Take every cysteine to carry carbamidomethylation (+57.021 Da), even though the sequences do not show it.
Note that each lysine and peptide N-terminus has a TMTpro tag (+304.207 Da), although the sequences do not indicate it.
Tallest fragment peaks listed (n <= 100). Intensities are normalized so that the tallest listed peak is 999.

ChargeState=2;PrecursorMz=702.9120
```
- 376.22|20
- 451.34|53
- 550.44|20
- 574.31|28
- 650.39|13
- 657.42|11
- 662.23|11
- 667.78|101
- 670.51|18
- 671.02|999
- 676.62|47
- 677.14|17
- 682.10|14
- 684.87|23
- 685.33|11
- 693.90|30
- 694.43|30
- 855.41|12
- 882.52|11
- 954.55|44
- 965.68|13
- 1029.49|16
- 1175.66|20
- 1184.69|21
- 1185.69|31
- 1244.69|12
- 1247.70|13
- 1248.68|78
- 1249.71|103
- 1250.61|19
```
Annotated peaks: 451.34 [y1] | 550.44 [y2] | 855.41 [b5] | 954.55 [b6] | 693.90 [parent-H2O(2+)]
First choice: AM[+15.9949]GQFVK (prob. 0.70); anything else (prob. 0.30)

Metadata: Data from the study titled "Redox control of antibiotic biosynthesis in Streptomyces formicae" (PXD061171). The sample comes from Streptomyces formicae. Enzymatic digestion was performed using trypsin. Instrument used: Orbitrap Eclipse. Fragmentation used: CID. MS2 resolution: low (0.5 m/z tolerance).